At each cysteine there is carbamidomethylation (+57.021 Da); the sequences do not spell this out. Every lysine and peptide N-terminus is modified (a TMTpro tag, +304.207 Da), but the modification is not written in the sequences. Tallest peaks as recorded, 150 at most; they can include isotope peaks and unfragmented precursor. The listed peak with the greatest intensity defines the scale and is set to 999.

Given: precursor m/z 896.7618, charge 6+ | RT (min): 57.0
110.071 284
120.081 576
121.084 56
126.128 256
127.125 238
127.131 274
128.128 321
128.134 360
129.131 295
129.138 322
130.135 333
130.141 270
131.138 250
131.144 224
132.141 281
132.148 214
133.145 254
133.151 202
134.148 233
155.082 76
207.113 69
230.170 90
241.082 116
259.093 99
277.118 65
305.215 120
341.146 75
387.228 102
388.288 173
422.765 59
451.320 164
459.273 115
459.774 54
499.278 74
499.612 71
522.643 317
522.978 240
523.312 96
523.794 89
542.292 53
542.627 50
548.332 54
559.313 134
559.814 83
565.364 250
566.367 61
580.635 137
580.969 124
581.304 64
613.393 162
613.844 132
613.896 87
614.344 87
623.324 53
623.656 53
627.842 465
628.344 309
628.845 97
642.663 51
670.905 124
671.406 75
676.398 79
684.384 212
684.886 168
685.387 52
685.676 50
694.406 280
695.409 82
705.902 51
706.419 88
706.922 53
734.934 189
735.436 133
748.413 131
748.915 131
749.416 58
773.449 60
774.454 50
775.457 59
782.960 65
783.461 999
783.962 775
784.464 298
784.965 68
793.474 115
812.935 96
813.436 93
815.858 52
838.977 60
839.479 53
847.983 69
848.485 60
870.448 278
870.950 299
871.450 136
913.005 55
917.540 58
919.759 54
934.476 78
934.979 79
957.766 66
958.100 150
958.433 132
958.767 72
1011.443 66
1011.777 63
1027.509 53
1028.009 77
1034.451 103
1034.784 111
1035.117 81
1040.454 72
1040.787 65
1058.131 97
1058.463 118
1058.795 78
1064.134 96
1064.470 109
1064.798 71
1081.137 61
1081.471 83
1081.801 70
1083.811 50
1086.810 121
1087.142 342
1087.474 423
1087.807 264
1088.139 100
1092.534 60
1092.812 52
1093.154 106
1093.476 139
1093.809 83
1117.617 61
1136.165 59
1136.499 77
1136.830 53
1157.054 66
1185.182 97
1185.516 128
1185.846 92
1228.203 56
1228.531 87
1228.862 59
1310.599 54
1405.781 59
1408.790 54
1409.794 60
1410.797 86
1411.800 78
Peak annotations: 783.461 y(9)^2, 783.962 y(9)^2 M+1, 120.081 immonium F, 627.842 b(8)^2, 128.134 reporter ion, 130.135 reporter ion, 129.138 reporter ion, 128.128 reporter ion, 522.643 y(9)^3, 628.344 b(8)^2 M+1, 870.950 b(12)^2 M+1, 784.464 y(9)^2 M+2, 129.131 reporter ion, 110.071 immonium H, 132.141 reporter ion, 694.406 y(3), 870.448 b(12)^2, 127.131 reporter ion, 130.141 reporter ion, 126.128 reporter ion, 133.145 reporter ion, 131.138 reporter ion, 565.364 y(2), 522.978 y(9)^3 M+1, 127.125 reporter ion, 134.148 reporter ion, 131.144 reporter ion, 132.148 reporter ion, 684.384 b(9)^2, 133.151 reporter ion, 734.934 y(8)^2, 684.886 b(9)^2 M+1, 451.320 y(1), 613.393 y(5)^2, 958.100 b(21)^3 M+1, 580.635 b(12)^3, 871.450 b(12)^2 M+2, 559.313 b(7)^2, 735.436 y(8)^2 M+1, 958.433 b(21)^3 M+2, 748.915 b(10)^2 M+1, 748.413 b(10)^2, 670.905 y(6)^2, 580.969 b(12)^3 M+1, 305.215 tag ion, 241.082 internal-EE-H2O, 459.273 b(5)^2, 793.474 y(4), 1093.154 b(25)^3 M+1, 259.093 internal-EE, 628.845 b(8)^2 M+2, 523.312 y(9)^3 M+2, 812.935 b(11)^2, 813.436 b(11)^2 M+1, 523.794 b(6)^2, 706.419 y(7)^2, 613.896 y(5)^2 M+1, 559.814 b(7)^2 M+1, 695.409 y(3) M+1, 676.398 y(3)-H2O, 934.979 b(13)^2 M+1, 934.476 b(13)^2, 1028.009 b(15)^2 M+1, 155.082 internal-PG, 341.146 internal-PGAD, 671.406 y(6)^2 M+1, 499.278 b(10)^3, 958.767 b(21)^3 M+3, 499.612 b(10)^3 M+1, 847.983 y(10)^2, 784.965 y(9)^2 M+3, 957.766 b(21)^3, 277.118 internal-FE, 581.304 b(12)^3 M+2, 566.367 y(2) M+1, 1117.617 b(7), 838.977 y(10)-H2O^2, 773.449 internal-PGADK, 848.485 y(10)^2 M+1, 775.457 y(4)-H2O, 749.416 b(10)^2 M+2, 917.540 b(5), 121.084 immonium F M+1, 548.332 y(2)-NH3, 459.774 b(5)^2 M+1, 542.292 b(11)^3, 839.479 y(10)-H2O^2 M+1, 1027.509 b(15)^2, 623.324 b(13)^3, 706.922 y(7)^2 M+1, 623.656 b(13)^3 M+1, 1092.812 b(25)^3, 685.387 b(9)^2 M+2, 774.454 internal-PGADK M+1, 542.627 b(11)^3 M+1
Proposed peptide: LLRDDEAHLQEDQGEEECFHDCSASFEEEPGADKVENK (secure, 99%)
Mods: only the fixed ones
Error: +3.4 ppm
Intensity explained: 75%
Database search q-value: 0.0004
Protein: Tetratricopeptide repeat protein 1 (TTC1, Q99614)
Residues: 45-82
Species: Homo sapiens
Observed mass: 5374.527 Da
Residues the ladder does not order: L1-D5, G14-E15, E16-D21, C22-S25, F26-E28

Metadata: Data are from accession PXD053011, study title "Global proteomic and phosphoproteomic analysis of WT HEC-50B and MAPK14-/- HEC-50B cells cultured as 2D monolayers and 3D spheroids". The sample derives from Homo sapiens. Recorded for this sample: strain: HEC-50B; material: cells; time: 12 days culture; extract: phosphopeptides (Fe-NTA enrichment); mixed conditions: wild type and MAPK14 knockout, 2D monolayer and 3D spheroid; fraction: 2. Proteolysis was carried out with trypsin. Instrument used: Orbitrap Exploris 480. Fragmentation used: HCD.